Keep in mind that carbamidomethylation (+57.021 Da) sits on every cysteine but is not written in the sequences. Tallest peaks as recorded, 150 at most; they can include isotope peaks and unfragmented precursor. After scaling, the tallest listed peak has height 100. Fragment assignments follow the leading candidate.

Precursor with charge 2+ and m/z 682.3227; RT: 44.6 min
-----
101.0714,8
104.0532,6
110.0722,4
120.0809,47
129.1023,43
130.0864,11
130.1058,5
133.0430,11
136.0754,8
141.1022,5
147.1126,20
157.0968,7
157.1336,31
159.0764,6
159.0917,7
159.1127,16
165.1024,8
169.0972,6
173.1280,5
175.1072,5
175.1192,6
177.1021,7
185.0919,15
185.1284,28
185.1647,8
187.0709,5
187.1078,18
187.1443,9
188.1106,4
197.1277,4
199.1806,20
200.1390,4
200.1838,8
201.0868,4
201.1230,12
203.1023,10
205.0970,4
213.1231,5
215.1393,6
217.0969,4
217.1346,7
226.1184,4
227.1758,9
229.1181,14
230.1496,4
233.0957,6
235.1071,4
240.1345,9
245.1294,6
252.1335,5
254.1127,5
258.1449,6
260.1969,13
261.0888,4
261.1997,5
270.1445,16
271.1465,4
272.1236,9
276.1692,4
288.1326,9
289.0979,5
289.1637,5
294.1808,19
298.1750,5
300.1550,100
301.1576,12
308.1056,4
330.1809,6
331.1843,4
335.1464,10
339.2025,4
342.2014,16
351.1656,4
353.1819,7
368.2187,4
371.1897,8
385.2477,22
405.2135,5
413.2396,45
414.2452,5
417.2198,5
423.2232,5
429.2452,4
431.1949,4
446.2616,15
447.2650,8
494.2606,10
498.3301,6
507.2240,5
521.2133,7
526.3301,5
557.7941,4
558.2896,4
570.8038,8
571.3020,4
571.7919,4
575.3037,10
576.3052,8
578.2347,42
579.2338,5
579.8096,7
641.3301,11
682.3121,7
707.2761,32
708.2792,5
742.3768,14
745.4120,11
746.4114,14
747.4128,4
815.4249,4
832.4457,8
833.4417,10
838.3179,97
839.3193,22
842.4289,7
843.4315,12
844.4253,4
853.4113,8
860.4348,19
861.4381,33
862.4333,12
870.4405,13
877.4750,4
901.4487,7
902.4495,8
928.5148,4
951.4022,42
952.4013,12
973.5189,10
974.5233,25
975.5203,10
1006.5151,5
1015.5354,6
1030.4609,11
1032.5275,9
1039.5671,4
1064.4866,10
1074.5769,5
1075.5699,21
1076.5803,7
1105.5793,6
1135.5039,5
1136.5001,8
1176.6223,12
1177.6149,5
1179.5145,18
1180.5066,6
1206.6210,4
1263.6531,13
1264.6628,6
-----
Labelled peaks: imm M (104.0532), imm C(cam) (133.0430), a2 (157.1336), y1 (175.1192), b2 (185.1284), b3 (300.1550), b3 isotope (301.1576), y2 (335.1464), internal LDL (342.2014), a4 (385.2477), b4 (413.2396), b4 isotope (414.2452), internal IMEG (431.1949), y4 (521.2133), y5 (578.2347), y5 isotope (579.2338), y6 (707.2761), y6 isotope (708.2792), y7 (838.3179), y7 isotope (839.3193), b8 (843.4315), y8 (951.4022), y8 isotope (952.4013), y9 (1064.4866), y10 (1179.5145)
Rank 1: ALDLIMEGGECR (prob. 0.99)
Calculated monoisotopic mass: 1362.6272 Da
Precursor error: +2.7 ppm
Explained intensity: 36%
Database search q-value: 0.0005
Species: Psylliodes chrysocephalus
Measured neutral mass: 1362.631 Da
Cleavage: one end was not made by the enzyme
Order not shown by the fragments: A1-L2, G9-E10

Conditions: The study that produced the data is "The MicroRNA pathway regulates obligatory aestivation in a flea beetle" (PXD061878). The sample derives from Psylliodes chrysocephalus. Sample details: material: whole body, adult females (pool of 4). The sample was digested using trypsin. The fragmentation method was HCD, and the measurements were made on Q Exactive.